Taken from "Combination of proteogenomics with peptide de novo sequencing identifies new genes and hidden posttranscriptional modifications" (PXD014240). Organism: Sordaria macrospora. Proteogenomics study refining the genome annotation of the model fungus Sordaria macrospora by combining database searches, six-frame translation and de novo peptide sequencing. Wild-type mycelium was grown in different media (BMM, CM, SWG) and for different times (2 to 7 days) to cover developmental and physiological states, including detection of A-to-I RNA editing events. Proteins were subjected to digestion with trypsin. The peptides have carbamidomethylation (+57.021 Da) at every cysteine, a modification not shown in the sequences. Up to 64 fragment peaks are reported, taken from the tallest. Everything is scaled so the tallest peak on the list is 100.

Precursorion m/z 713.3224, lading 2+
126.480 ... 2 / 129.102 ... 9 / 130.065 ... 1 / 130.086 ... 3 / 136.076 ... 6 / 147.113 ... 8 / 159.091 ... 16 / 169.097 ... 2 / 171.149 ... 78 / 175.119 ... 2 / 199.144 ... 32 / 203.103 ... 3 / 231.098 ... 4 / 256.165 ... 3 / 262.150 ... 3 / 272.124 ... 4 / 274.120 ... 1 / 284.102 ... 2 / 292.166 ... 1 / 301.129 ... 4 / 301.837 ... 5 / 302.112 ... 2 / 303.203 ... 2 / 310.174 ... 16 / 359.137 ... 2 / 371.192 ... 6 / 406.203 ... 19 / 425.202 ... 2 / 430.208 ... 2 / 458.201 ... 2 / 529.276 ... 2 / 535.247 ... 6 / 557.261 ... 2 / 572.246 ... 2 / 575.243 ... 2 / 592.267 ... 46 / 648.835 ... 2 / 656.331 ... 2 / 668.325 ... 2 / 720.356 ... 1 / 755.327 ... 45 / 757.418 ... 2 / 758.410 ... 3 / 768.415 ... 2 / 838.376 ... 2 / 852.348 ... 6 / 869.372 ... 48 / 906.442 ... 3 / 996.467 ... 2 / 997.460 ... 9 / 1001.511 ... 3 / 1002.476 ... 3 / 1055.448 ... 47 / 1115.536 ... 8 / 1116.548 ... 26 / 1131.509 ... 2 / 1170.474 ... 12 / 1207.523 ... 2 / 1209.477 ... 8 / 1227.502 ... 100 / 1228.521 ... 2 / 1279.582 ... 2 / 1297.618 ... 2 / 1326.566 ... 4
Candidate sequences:
  VVGDWNYGEGSSR (99%)
Elemental formula: C61H88N18O22
Theoretical neutral mass: 1424.6321 Da
Mass error: -1.3 ppm
Cleavages seen: 11 of 12
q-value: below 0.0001
Taxon: Sordaria macrospora
Neutral mass: 1424.630 Da
Specificity: one end was not made by the enzyme
Order not shown by the fragments: G10-S11
Fragment assignments:
- y1, 175.119
- y2, 262.150
- y4, 406.203
- y5, 535.247
- y6, 592.267
- y7, 755.327
- y8, 869.372
- y9, 1055.448
- y10, 1170.474
- y11, 1227.502
- y12, 1326.566
- b2, 199.144
- b3, 256.165
- b4, 371.192
- y6-NH3, 575.243
- y8-NH3, 852.348
- y11-H2O, 1209.477
- a2, 171.149
- VGD internal, 272.124
- DW-CO internal, 274.120
- WN internal, 301.129
- DW internal, 302.112
- GDW internal, 359.137
- VGDW internal, 458.201
- imm(Y), 136.076
- imm(W), 159.091